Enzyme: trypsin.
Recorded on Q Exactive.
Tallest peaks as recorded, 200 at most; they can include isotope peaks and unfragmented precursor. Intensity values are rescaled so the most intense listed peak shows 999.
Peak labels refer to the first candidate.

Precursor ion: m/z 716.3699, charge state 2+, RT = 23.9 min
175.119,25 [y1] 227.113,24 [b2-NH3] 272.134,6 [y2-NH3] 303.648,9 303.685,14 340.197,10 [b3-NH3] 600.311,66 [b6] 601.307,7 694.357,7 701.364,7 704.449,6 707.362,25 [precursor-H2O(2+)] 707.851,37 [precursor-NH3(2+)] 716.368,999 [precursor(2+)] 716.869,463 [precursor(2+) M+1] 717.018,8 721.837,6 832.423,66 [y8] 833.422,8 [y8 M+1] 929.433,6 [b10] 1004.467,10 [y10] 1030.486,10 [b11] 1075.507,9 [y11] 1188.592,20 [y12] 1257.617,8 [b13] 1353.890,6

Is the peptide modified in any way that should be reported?
No modifications to list.

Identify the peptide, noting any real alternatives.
{"SRLAGDGNASTINR": "99%"}

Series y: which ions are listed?
y1, y8, y10, y11 and y12.

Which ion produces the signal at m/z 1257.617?
At m/z 1257.617: b13, corresponding to the first 13 residues (SRLAGDGNASTIN), charge 1+.

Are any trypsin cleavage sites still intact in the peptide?
Cleavage was missed after R2, for a total of 1.